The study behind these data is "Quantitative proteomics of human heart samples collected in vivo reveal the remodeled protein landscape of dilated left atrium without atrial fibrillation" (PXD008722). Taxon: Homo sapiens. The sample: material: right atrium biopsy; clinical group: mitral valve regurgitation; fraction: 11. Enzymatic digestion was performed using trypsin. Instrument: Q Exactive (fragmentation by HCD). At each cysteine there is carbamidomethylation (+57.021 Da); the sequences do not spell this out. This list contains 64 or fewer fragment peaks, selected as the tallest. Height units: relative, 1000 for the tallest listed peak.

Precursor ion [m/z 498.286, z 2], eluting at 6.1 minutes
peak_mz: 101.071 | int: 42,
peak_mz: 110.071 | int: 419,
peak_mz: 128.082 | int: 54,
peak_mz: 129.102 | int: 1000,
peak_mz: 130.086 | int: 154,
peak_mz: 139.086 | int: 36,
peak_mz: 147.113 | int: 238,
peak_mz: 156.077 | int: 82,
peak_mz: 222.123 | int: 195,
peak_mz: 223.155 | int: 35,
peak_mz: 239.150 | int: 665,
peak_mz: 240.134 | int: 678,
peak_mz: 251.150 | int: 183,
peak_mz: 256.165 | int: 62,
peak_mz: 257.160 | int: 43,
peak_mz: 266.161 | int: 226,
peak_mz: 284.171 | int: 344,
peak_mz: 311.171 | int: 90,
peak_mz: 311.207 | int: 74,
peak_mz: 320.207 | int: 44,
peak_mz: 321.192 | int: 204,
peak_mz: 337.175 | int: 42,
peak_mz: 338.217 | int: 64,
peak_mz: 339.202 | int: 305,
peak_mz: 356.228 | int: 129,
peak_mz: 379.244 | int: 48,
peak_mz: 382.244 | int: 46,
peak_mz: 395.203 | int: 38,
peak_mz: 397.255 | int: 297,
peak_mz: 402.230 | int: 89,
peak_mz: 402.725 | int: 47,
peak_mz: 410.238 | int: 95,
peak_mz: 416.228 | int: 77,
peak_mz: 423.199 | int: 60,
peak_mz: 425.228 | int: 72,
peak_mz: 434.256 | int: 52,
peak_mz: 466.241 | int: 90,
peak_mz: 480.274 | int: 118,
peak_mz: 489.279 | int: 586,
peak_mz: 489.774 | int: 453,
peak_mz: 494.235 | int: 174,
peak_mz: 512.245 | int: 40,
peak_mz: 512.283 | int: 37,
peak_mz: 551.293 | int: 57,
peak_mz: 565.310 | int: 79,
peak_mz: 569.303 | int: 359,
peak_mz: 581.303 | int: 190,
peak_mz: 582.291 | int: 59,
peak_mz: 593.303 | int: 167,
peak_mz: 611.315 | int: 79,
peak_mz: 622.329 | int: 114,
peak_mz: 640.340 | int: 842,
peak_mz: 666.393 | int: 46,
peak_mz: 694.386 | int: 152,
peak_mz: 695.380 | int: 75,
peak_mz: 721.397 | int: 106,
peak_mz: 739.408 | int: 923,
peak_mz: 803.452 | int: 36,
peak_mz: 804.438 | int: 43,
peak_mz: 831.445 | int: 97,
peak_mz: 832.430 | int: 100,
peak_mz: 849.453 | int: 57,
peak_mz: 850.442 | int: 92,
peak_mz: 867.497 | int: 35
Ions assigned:
m/z 129.102: y1-H2O
m/z 739.408: y7
m/z 640.340: y6
m/z 240.134: b2-NH3
m/z 239.150: b2-H2O
m/z 489.279: parent-H2O++
m/z 489.774: parent-NH3++
m/z 110.071: immonium H
m/z 569.303: y5
m/z 284.171: y2
m/z 339.202: b3-NH3
m/z 397.255: y3
m/z 147.113: y1
m/z 266.161: y2-H2O
m/z 581.303: b6-H2O
m/z 251.150: internal LH
m/z 130.086: y1-NH3
m/z 694.386: b7-H2O
m/z 356.228: b3
m/z 622.329: y6-H2O
m/z 721.397: y7-H2O
m/z 832.430: b8-NH3
m/z 831.445: b8-H2O
m/z 410.238: b4-NH3
m/z 416.228: b8-H2O++
m/z 425.228: b8++
m/z 338.217: b3-H2O
m/z 423.199: internal GDLH
m/z 582.291: b6-NH3
m/z 551.293: y5-H2O
m/z 849.453: b8
m/z 434.256: y8++
m/z 379.244: y3-H2O
m/z 257.160: b2
m/z 101.071: a1
m/z 512.283: y4
m/z 867.497: y8
m/z 223.155: internal LH-CO
First choice: QKVAGDLHK (0.99)
Formula: C43H74N14O13 | Bonds covered: 8 of 8 | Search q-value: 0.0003 | Source protein: Kinectin (KTN1, Q86UP2) | Protein's organism: Homo sapiens | Residues the ladder does not order: none